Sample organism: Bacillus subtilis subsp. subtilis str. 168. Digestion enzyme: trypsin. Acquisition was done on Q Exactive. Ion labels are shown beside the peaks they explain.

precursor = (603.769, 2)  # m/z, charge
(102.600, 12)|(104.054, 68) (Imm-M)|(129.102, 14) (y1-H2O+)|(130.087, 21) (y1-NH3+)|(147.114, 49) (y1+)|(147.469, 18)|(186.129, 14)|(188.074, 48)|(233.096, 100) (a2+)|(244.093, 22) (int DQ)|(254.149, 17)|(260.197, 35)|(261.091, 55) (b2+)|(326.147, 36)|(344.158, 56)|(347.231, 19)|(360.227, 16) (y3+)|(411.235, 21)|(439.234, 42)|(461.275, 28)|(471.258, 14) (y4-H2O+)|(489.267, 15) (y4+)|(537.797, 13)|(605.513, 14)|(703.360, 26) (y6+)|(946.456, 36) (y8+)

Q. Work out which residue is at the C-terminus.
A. K, lysine.

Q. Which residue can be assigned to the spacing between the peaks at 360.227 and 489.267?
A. Gap: 129.040 | Match: glutamate (E) | Residue mass: 129.043

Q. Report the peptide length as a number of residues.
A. It has 10 residues.

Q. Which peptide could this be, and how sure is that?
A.
#1 MEDQVDENVK, 99%

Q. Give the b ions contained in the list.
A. b2.

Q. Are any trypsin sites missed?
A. It has none.